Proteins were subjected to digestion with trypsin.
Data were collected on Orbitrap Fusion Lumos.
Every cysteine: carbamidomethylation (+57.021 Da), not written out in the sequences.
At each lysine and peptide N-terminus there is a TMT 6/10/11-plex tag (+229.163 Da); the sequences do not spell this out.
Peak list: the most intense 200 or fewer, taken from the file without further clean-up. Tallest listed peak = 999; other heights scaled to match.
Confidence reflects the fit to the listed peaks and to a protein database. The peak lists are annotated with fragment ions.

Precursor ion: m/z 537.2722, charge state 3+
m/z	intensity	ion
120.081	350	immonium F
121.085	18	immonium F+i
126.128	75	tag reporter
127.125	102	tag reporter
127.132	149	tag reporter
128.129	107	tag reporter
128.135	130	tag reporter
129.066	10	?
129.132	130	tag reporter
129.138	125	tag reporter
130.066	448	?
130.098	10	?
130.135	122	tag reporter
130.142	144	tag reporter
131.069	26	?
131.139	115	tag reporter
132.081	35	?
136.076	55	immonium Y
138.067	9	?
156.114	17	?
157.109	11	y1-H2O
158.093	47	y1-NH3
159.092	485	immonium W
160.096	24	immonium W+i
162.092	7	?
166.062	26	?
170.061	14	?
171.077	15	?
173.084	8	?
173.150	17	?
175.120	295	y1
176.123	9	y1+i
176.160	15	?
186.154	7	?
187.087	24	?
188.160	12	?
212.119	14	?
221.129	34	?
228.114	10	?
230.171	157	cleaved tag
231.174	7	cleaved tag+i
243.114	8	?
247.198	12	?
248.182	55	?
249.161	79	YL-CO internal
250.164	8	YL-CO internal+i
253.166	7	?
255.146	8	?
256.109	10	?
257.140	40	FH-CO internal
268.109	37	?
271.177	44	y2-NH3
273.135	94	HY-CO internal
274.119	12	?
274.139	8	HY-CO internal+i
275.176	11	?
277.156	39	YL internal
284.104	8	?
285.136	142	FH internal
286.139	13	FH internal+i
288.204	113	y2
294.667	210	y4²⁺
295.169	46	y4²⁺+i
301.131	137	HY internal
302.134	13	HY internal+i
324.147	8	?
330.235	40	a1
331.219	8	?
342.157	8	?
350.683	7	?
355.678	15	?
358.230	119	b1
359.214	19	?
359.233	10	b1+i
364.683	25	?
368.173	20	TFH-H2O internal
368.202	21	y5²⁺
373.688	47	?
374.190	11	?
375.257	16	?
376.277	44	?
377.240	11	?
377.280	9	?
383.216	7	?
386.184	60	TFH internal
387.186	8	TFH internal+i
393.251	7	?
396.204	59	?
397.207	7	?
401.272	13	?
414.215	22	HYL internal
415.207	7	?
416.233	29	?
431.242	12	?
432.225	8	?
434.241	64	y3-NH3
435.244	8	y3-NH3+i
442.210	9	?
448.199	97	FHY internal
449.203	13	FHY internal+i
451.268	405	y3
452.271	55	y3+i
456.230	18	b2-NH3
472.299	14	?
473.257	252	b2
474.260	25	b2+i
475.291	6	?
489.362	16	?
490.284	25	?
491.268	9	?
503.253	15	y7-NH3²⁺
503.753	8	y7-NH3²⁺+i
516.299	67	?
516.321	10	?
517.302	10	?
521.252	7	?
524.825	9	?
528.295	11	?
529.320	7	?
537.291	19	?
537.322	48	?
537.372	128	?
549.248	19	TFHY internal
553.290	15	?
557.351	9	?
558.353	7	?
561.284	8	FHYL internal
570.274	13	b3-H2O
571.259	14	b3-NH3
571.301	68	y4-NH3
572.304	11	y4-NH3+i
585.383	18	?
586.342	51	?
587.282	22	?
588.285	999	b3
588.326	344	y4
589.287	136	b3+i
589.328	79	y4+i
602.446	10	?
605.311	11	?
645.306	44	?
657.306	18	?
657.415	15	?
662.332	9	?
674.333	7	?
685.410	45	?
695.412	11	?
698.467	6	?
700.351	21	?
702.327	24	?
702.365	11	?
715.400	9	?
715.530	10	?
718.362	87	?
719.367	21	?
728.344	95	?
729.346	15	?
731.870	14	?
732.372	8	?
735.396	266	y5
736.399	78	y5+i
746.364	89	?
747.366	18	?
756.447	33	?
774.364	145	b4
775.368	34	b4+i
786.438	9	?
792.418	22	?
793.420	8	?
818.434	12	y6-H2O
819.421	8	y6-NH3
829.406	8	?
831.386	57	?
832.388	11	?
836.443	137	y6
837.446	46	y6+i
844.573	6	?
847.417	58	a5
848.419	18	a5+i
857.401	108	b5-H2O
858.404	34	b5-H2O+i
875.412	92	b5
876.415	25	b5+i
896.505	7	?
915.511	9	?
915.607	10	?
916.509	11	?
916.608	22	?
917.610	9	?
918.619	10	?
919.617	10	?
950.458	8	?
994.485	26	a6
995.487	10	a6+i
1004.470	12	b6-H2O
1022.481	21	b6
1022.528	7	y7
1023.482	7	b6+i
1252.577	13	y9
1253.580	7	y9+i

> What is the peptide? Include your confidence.
QDDWTFHYLR - confident